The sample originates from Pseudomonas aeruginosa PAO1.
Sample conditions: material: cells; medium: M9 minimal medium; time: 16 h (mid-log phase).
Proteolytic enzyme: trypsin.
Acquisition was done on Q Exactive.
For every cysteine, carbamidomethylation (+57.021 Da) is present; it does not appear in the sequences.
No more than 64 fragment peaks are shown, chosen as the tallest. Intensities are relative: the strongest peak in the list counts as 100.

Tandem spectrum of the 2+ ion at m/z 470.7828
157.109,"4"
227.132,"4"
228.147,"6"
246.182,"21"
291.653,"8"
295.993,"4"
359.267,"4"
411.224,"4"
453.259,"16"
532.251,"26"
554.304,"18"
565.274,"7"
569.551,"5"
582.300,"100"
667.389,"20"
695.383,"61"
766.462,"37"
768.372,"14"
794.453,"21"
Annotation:
b4++: 227.132
b2+: 228.147
y2+: 246.182
b5++: 291.653
y3+: 359.267
b4+: 453.259
a5+: 554.304
b5-NH3+: 565.274
b5+: 582.300
a6+: 667.389
b6+: 695.383
a7+: 766.462
b7+: 794.453
Peptide: RAPQELVK
Probability: 99%
Other possibilities: nothing close
PTMs: none; Molecular formula: C41H73N13O12; Precursor mass error: +0.9 ppm; Share of listed intensity explained: 85%; Bond coverage: 5 of 7; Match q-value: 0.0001; Protein: Chemotaxis protein CheA (chpA, Q9I696); Species: Pseudomonas aeruginosa; Observed mass: 939.551 Da